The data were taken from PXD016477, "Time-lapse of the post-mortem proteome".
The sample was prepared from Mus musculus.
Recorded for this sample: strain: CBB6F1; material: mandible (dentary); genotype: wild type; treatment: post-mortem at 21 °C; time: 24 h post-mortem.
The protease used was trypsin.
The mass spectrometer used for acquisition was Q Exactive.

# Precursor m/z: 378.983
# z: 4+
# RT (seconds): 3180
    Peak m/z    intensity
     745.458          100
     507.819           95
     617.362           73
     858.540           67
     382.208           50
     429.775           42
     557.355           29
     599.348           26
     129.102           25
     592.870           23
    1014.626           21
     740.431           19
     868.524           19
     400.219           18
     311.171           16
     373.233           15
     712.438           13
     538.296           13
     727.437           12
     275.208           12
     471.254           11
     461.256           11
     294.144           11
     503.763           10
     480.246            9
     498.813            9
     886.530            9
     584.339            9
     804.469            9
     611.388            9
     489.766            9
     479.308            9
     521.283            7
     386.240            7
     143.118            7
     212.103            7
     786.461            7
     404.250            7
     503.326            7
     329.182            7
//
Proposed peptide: QTVAVGVIKNVEKK
Reliability: 0.99
Modifications: none | Elemental formula: C67H121N19O20 | Calculated mass: 1511.9035 Da | Matched intensity: 79% | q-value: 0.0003 | Protein match: Elongation factor 1-alpha 2 (Eef1a2, P62631) | Residues: 431-444 | Measured neutral mass: 1511.903 Da | Order not fixed by the main ion series: Q1-V3, N10-V11
Matched peaks:
129.102 y1-H2O+
212.103 b2-H2O+
275.208 y2+
311.171 b3-H2O+
329.182 b3+
373.233 y6++
382.208 b4-H2O+
386.240 y3-H2O+
400.219 b4+
404.250 y3+
429.775 y7++
471.254 internal KNVE
479.308 y8++
498.813 y9-H2O++
507.819 y9++
538.296 b6-H2O+
557.355 y10++
592.870 y11++
599.348 y5-H2O+
617.362 y5+
745.458 y6+
858.540 y7+
1014.626 y9+